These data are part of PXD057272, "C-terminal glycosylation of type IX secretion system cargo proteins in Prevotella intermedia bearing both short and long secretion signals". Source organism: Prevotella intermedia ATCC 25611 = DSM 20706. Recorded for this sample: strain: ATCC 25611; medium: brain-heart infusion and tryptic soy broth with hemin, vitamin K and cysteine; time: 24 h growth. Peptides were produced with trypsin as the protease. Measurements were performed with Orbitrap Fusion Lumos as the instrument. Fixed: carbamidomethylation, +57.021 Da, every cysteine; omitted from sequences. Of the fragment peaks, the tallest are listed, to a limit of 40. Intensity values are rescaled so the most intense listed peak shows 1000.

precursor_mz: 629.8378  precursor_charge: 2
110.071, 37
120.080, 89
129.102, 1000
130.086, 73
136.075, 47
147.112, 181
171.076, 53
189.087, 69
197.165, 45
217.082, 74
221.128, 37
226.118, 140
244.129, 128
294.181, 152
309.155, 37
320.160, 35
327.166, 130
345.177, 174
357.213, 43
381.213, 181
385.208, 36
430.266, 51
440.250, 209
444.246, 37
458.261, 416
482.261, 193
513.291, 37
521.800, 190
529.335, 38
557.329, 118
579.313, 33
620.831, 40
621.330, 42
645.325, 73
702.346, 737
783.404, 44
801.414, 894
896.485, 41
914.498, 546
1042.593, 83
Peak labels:
imm. F 120.080
y(1)-H2O 129.102
y(1)-NH3 130.086
imm. Y 136.075
y(1) 147.112
a(2) 189.087
b(2) 217.082
internal DK 244.129
y(2) 294.181
internal VGY 320.160
b(3)-H2O 327.166
b(3) 345.177
internal DKL 357.213
y(3) 381.213
a(4) 430.266
b(4)-H2O 440.250
b(4) 458.261
y(4) 482.261
y(9)-NH3 2+ 513.291
y(9) 2+ 521.800
a(5) 529.335
b(5) 557.329
y(10) 2+ 579.313
parent-H2O 2+ 620.831
parent-NH3 2+ 621.330
y(5) 645.325
y(6) 702.346
y(7)-H2O 783.404
y(7) 801.414
y(8)-H2O 896.485
y(8) 914.498
y(9) 1042.593
Candidate: TDKLVGYTSFK (prob. 0.99)
Mods: none | Chemical formula: C58H91N13O18 | Monoisotopic mass: 1257.6605 Da | Mass error: +0.4 ppm | Measured neutral mass: 1257.661 Da | Residues the ladder does not order: none